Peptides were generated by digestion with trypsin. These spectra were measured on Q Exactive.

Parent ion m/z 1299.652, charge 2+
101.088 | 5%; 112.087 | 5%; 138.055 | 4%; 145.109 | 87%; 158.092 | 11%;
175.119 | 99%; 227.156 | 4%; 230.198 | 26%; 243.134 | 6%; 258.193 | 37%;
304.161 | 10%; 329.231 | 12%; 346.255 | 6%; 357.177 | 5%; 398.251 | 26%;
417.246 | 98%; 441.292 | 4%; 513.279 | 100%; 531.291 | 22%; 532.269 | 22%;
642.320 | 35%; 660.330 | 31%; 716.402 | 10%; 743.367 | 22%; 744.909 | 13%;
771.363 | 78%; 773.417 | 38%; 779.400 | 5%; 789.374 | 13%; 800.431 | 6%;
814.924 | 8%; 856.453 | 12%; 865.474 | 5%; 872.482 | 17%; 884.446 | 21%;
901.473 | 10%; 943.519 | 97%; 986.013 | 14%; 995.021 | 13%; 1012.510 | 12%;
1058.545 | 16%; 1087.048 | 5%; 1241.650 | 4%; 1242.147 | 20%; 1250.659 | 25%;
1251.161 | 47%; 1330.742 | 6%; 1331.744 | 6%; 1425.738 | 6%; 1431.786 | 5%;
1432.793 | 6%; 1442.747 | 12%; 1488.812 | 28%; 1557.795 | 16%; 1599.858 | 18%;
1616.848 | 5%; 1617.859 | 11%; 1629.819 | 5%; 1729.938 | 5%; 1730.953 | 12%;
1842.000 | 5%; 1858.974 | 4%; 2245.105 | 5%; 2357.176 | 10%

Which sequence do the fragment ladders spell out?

A neutral mass of 2597.289 Da follows from the precursor at m/z 1299.652 with charge 2+.

y series (read from the C-terminus; start 19.018, water plus a proton):
y1 175.119: +156.101 = R
y2 304.161: +129.042 = E
y3 417.246: +113.085 = L/I
y4 532.269: +115.023 = D
y5 660.330: +128.061 = Q
y6 773.417: +113.087 = L/I
y7 872.482: +99.065 = V
y8 943.519: +71.037 = A
y9 1058.545: +115.026 = D
y10 1330.742: +272.197 = K(+144.10)
y11 1431.786: +101.044 = T
y12 1488.812: +57.026 = G
y14 1729.938: +241.126 = a gap, perhaps L/I + Q
y15 1858.974: +129.036 = E
MH+ - last y ion: 739.32 = a gap, not read here

In the b series, reading runs from the N-terminus and begins at a proton (1.007):
b1 258.193: +257.186 = L/I with the terminal +144.10
b2 329.231: +71.038 = A

Given the precursor mass, the b ion at 329.231 and the y ion at 1858.974 break bonds that are 411.10 apart: a gap, not read here

The steps fix (itraq4)-LA(411.10 Da)E(241.126 Da)GTK(itraq4)DAVLQDLER, where a mass stands for residues that they leave open. Any L could be I.

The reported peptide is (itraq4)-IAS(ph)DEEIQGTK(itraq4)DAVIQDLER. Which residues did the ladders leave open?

S(ph)DE accounts for the 411.10 gap (calc. 411.068).
IQ accounts for the 241.126 gap (calc. 241.143).
Whole peptide: calculated 2597.283 Da, measured 2597.289.

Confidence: secure
Annotated peaks: 112.087 = imm R-NH3, 145.109 = cleaved tag, 158.092 = y1-NH3, 175.119 = y1, 230.198 = a1, 243.134 = internal EI, 258.193 = b1, 304.161 = y2, 329.231 = b2, 357.177 = internal IQD, 398.251 = b3-H3PO4, 417.246 = y3, 513.279 = b4-H3PO4, 532.269 = y4, 642.320 = b5-H3PO4, 660.330 = y5, 716.402 = y11²⁺, 744.909 = y12²⁺, 771.363 = b6-H3PO4, 773.417 = y6, 779.400 = b12-H3PO4²⁺, 800.431 = y13-NH3²⁺, 814.924 = b13-H3PO4²⁺, 865.474 = y14²⁺, 872.482 = y7, 884.446 = b7-H3PO4, 943.519 = y8, 986.013 = y16-NH3²⁺, 1012.510 = b8-H3PO4, 1058.545 = y9, 1250.659 = precursor-H3PO4²⁺, 1251.161 = precursor-H3PO4²⁺ isotope, 1330.742 = y10, 1331.744 = y10 isotope, 1431.786 = y11, 1432.793 = y11 isotope, 1488.812 = y12, 1557.795 = b12-H3PO4, 1599.858 = y13-NH3, 1616.848 = y13, 1729.938 = y14, 1858.974 = y15